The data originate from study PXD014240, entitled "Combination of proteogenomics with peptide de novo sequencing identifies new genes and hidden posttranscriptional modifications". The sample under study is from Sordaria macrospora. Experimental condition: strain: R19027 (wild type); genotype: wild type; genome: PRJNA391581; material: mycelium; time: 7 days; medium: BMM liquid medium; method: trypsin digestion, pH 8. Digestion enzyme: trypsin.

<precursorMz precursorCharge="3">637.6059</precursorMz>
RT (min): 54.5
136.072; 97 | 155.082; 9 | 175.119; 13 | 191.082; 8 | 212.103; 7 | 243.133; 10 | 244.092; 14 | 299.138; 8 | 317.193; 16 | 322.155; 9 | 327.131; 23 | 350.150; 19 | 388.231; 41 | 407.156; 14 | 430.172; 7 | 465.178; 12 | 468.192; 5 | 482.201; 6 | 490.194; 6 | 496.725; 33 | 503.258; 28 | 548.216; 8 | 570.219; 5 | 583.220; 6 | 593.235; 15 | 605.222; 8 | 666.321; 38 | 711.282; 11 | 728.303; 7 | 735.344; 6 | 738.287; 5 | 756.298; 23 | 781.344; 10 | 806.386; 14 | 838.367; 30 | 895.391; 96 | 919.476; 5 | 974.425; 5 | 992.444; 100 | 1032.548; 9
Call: YWDQYYPGGDYDAAAR
Confidence: 99%
Competing matches: none found
Calculated monoisotopic mass: 1909.7907 Da
Precursor mass error: +2.7 ppm
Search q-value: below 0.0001
Protein: EB1 C-terminal domain-containing protein (SMACR_06655, A0A8S8ZU95)
Residues: 57-72
Observed mass: 1909.796 Da
Assigned peaks: 155.082 = PG internal, 175.119 = y1, 212.103 = PGG internal, 244.092 = DQ internal, 317.193 = y3, 322.155 = a2, 327.131 = PGGD internal, 350.150 = b2, 388.231 = y4, 407.156 = DQY internal, 430.172 = WDQ internal, 465.178 = b3, 490.194 = PGGDY internal, 496.725 = y10^2, 503.258 = y5, 570.219 = DQYY internal, 593.235 = b4, 605.222 = PGGDYD internal, 666.321 = y6, 728.303 = a5, 738.287 = b5-H2O, 756.298 = b5, 781.344 = y7, 838.367 = y8, 895.391 = y9, 974.425 = y10-H2O, 992.444 = y10